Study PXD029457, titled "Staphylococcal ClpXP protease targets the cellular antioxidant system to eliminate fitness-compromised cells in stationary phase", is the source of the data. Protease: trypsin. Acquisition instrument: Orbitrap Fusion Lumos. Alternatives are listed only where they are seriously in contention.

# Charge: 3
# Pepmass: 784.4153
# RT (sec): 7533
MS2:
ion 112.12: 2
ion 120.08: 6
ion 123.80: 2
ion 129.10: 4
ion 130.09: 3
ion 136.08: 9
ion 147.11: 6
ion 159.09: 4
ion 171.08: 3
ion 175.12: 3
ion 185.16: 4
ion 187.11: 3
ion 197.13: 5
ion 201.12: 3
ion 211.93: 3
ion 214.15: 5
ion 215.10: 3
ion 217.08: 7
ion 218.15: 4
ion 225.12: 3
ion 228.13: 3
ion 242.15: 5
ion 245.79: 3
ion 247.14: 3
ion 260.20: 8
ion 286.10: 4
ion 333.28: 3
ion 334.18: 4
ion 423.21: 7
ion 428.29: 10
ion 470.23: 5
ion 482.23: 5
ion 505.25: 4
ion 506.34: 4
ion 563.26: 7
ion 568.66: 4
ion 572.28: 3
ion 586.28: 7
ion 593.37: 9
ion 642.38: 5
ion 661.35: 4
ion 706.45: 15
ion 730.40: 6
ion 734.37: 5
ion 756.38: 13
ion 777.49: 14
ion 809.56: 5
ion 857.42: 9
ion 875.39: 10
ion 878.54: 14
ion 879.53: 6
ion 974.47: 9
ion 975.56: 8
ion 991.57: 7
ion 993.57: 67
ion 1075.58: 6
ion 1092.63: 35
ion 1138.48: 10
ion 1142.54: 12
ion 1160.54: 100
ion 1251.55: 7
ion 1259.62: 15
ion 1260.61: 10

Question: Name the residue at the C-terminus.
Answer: Lysine (K).

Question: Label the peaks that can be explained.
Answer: y1+ = 147.11, y2+ = 260.20, y4+ = 506.34, y5+ = 593.37, y6+ = 706.45, y7+ = 777.49, y8+ = 878.54, y9+ = 993.57, y10+ = 1092.63, b3+ = 423.21, b4+ = 586.28, b6+ = 756.38, b7+ = 857.42, b10+ = 1160.54, b11+ = 1259.62, y1-H2O+ = 129.10, y1-NH3+ = 130.09, y9-H2O+ = 975.56, b10-H2O+ = 1142.54, internal DV-CO = 187.11, internal LS = 201.12, internal DV = 215.10, internal TD = 217.08, internal FV = 247.14, imm. F = 120.08, imm. Y = 136.08, imm. W = 159.09

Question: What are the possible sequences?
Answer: WVHYGLTSTDVVDTALSFVIK (prob. 0.99)

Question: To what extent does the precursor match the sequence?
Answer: With a calculated m/z of 784.4142, the error comes to +1.3 ppm.